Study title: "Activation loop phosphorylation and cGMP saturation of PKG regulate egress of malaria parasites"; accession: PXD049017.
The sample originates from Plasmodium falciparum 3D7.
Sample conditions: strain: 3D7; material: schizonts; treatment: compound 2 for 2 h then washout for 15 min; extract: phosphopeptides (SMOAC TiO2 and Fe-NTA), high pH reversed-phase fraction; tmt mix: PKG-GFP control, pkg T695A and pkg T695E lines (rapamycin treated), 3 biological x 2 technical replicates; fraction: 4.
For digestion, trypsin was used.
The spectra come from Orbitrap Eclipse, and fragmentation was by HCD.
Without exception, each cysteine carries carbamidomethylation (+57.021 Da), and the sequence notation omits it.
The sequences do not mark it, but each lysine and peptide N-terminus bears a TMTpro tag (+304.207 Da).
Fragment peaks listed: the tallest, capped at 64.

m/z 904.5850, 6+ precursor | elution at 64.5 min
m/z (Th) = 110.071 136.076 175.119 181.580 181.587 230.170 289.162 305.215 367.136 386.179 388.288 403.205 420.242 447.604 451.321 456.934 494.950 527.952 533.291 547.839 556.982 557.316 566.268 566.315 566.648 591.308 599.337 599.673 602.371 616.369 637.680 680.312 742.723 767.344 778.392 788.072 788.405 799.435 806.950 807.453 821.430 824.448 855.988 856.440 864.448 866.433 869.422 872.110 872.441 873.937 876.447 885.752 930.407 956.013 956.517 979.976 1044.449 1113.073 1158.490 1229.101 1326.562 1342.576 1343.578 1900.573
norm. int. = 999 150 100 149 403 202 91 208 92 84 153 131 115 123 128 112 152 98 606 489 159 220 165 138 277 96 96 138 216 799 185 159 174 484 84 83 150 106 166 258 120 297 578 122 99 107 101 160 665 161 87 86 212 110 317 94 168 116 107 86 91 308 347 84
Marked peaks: 175.119: y1; 289.162: y2; 403.205: y3; 566.268: y4; 680.312: y5; 767.344: y6; 930.407: y7; 1044.449: y8; 1158.490: y9; 1342.576: y11; 420.242: b1; 547.839: b4++; 616.369: b5++; 456.934: b6+++; 494.950: b7+++; 799.435: b8++; 533.291: b8+++; 566.315: b9+++; 599.337: b10+++; 956.013: b11++; 637.680: b11+++; 1113.073: b14++; 788.072: b15+++; 386.179: y3-NH3; 367.136: internal HND; 110.071: imm(H); 136.076: imm(Y); 305.215: whole tag; 566.648: b9+++ 13C; 599.673: b10+++ 13C; 788.405: b15+++ 13C; 1343.578: y11 13C
ID: DKIEHHNDVVDQGEHVQHEETS[Phospho]DKNS[Phospho]PSNNYSNYNNR
Certainty: toss-up, 60%
Next best: DKIEHHNDVVDQGEHVQHEET[Phospho]SDKNS[Phospho]PSNNYSNYNNR (long shot, 25%); DKIEHHNDVVDQGEHVQHEET[Phospho]S[Phospho]DKNSPSNNYSNYNNR (long shot, 5%)
Localization is not certain.
Source protein: Uncharacterized protein (PF3D7_0307700, O97255) | Protein positions: 483-519